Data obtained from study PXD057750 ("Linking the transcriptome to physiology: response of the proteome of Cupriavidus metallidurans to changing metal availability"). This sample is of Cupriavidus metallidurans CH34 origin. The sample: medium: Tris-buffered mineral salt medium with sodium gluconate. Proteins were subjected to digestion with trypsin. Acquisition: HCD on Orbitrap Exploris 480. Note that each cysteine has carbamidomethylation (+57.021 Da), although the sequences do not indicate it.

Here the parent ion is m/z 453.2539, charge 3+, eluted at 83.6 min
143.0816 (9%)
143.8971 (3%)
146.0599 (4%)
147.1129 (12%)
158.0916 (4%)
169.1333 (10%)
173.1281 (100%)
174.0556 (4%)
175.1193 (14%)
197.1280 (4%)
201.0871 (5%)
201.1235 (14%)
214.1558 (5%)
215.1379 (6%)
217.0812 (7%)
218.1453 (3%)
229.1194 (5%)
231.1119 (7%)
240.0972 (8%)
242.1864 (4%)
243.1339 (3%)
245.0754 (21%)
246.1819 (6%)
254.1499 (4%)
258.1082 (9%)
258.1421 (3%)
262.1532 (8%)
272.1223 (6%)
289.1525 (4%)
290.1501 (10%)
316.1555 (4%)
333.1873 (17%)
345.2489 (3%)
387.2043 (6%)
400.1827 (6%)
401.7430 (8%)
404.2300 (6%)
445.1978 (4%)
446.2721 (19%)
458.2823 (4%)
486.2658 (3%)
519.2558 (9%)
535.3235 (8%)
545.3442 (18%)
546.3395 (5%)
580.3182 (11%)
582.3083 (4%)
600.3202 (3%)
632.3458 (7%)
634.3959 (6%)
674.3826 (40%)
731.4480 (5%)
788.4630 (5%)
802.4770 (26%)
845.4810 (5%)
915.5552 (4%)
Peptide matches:
#1 AAEQLGGPVW(kyn)VVK, probability 0.90
Modified residues: oxidation to kynurenine on W10
Monoisotopic mass: 1356.7402 Da
Mass error: -0.2 ppm
Backbone bonds with an ion: 11 of 12
Observed mass: 1356.740 Da
Interpreted peaks:
173.1281: y3++
147.1129: y1
143.0816: b2
535.3235: y4
246.1819: y2
634.3959: y5
400.1827: b4
272.1223: b3
387.2043: internal-PVW(kyn)
731.4480: y6
788.4630: y7
845.4810: y8
254.1499: internal-GPV
345.2489: y3